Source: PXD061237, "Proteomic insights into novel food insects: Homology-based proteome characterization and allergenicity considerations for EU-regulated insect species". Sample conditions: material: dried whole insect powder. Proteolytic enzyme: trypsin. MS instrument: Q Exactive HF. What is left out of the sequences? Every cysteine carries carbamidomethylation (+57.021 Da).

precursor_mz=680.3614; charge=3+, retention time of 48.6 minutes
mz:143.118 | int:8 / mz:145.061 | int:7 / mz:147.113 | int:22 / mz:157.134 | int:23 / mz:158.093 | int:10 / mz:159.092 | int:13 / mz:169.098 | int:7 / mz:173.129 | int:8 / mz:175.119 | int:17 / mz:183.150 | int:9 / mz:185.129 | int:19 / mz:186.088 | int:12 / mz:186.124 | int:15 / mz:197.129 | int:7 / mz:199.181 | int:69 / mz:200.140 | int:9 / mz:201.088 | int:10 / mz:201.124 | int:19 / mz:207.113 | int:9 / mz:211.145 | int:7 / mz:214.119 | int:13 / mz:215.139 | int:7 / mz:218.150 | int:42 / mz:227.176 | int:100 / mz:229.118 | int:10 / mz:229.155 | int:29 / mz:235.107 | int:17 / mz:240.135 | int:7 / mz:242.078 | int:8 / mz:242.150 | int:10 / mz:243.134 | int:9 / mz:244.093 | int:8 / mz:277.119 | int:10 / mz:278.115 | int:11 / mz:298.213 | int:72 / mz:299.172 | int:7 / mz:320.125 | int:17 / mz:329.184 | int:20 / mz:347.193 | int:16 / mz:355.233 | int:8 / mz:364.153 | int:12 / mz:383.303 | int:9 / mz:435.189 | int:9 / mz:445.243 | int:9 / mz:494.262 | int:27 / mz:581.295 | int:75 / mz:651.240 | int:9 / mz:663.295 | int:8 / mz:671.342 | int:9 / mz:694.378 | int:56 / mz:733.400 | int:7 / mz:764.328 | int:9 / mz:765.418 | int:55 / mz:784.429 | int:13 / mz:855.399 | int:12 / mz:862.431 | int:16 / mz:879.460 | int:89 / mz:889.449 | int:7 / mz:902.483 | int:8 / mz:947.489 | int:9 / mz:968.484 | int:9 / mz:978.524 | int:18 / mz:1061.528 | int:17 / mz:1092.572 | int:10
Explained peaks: 147.113 is y1, 218.150 is y2, 347.193 is y3, 494.262 is y4, 581.295 is y5, 694.378 is y6, 765.418 is y7, 879.460 is y8, 978.524 is y9, 1092.572 is y10, 227.176 is b2, 298.213 is b3, 784.429 is b9, 947.489 is b10, 1061.528 is b11, 200.140 is y2-H2O, 201.124 is y2-NH3, 329.184 is y3-H2O, 862.431 is y8-NH3, 199.181 is a2, 145.061 is internal GS, 157.134 is internal LA-CO, 158.093 is internal NA-CO, 185.129 is internal LA, 186.088 is internal NA, 186.124 is internal NV-CO, 201.088 is internal EA, 207.113 is internal SF-CO, 214.119 is internal NV, 235.107 is internal SF, 242.150 is internal ALG, 277.119 is internal FE, 278.115 is internal YN, 299.172 is internal NAL, 355.233 is internal LALG, 364.153 is internal SFE, 435.189 is internal SFEA
Ranking:
1. LLALGSGN[Deamidated]GYNVNALSFEAK (confidence 0.85)
Precursor error: +12.4 ppm
Bond coverage: 13 of 19
From protein: Vitellogenin B (A0A4Y5R7W2)
Location: 786-805
Stretches of unproven order: L4-G9